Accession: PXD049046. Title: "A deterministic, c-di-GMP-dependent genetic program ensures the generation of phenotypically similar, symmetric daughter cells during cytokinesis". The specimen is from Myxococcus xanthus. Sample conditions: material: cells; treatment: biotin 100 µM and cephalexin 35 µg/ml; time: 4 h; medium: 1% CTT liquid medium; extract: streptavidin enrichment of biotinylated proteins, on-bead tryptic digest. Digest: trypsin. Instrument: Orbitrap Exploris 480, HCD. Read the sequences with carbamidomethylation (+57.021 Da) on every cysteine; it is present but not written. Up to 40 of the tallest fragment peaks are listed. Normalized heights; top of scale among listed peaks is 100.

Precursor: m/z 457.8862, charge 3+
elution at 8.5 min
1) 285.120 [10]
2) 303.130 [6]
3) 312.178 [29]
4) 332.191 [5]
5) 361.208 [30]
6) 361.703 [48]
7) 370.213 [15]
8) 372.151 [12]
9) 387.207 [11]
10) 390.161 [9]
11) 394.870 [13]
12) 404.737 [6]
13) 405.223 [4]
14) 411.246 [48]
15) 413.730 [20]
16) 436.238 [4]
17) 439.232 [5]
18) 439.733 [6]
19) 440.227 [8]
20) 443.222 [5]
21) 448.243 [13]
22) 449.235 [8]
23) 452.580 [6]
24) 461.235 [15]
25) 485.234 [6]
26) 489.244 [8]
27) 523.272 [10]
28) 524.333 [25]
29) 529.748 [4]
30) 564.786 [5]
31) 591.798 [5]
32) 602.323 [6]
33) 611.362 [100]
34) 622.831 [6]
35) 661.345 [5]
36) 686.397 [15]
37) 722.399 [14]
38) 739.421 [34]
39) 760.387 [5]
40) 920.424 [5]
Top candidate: NTVHGSDSLENAK - probable
PTMs: none; Precursor error: -4.3 ppm; Backbone bonds with an ion: 4 of 12; Organism: Myxococcus xanthus
Ion assignments: 332.191 y3; 443.222 y4-18; 461.235 y4; 661.345 y6; 920.424 y9